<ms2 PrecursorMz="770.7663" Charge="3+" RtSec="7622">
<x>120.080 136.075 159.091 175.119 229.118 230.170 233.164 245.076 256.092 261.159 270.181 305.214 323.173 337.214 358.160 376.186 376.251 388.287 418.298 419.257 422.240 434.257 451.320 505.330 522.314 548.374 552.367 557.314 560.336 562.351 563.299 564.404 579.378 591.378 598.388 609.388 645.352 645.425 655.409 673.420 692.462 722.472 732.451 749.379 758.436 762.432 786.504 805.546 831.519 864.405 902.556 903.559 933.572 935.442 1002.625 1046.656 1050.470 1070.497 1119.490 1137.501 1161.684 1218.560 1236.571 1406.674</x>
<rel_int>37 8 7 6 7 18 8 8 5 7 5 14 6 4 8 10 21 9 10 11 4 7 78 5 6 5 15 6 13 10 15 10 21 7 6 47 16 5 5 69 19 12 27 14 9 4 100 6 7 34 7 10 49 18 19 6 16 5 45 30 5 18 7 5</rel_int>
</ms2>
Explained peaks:
- 159.09: imm(W)
- 270.18: int VLG
- 305.21: cleaved tag
- 434.26: b1
- 451.32: y1
- 562.35: y2-NH3
- 563.30: b2
- 579.38: y2
- 692.46: y3
- 749.38: b3
- 805.55: y4
- 864.41: b4
- 935.44: b5
- 1050.47: b6
- 1119.49: b7-H2O
- 1137.50: b7
- 1218.56: b8-H2O
- 1236.57: b8
- 1406.67: b10
Best match: (+304.21)-EEWDADSVLGVLLQK(+304.21) - very high, 99%
Monoisotopic mass: 2309.2764 Da
Precursor error: +0.3 ppm
Cleavages seen: 13 of 14
Neutral mass: 2309.277 Da
Apparently also in the isolation window: (+304.21)-APSIIFIDELDAIGTK(+304.21), 3+, precursor 771.12. Ions: y2 552.37, b3 560.34, y3 609.39, b4 673.42, y4 722.47, b5 786.50, b6 933.57, b7 1046.66, b8 1161.68

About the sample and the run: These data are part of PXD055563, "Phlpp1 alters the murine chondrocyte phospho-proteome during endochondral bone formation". Sample species: Mus musculus. Experimental condition: material: chondrocytes; extract: total protein (unenriched); fraction: 08. Enzyme: trypsin. MS/MS acquired on Orbitrap Fusion Lumos.